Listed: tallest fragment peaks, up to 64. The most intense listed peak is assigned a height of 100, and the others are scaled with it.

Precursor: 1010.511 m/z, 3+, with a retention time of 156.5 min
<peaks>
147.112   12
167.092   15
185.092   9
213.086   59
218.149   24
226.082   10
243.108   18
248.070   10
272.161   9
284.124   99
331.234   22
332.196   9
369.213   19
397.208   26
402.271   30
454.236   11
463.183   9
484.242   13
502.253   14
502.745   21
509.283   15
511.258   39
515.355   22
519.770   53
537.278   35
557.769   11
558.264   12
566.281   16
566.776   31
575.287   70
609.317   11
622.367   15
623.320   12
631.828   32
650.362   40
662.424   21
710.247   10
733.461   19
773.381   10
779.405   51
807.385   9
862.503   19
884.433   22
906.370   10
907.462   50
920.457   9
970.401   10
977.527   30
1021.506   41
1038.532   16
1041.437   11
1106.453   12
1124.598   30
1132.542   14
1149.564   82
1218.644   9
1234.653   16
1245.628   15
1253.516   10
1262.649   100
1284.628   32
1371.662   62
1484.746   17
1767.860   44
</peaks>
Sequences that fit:
* TGLAH(cam)LEQNQLPDALSC(cam)FDEAFLALAK (likely, 70%)
* other (unlikely, 30%)
Neutral mass: 3028.511 Da
Peak identities:
* 1262.649 = b11
* 284.124 = int. PDA
* 1149.564 = b10
* 575.287 = b10 2+
* 1371.662 = y12
* 213.086 = int. PD
* 779.405 = b7
* 907.462 = b8
* 1767.860 = y16
* 1021.506 = b9
* 650.362 = b6
* 511.258 = b9 2+
* 537.278 = b5
* 1284.628 = y11
* 631.828 = b11 2+
* 566.776 = b10-NH3 2+
* 402.271 = y4
* 977.527 = y9
* 1124.598 = y10
* 397.208 = int. LPDA
* 218.149 = y2
* 884.433 = y16 2+
* 515.355 = y5
* 331.234 = y3
* 502.745 = b9-NH3 2+
* 662.424 = y6
* 862.503 = y8
* 733.461 = y7
* 243.108 = int. QN
* 1484.746 = y13
* 1234.653 = a11
* 566.281 = b10-H2O 2+
* 509.283 = a5
* 1245.628 = b11-NH3
* 622.367 = a6
* 1132.542 = b10-NH3
* 502.253 = b9-H2O 2+
* 484.242 = int. PDALS
* 623.320 = b11-NH3 2+
* 147.112 = y1
* 454.236 = b8 2+
* 248.070 = int. SC(cam)
* 773.381 = b14 2+
* 463.183 = int. FDEA
* 332.196 = int. AFL
* 272.161 = b3
* 185.092 = int. PD-CO

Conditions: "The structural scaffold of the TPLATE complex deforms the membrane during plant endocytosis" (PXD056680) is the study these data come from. In terms of species, the sample is from Arabidopsis thaliana. The digest was prepared with trypsin.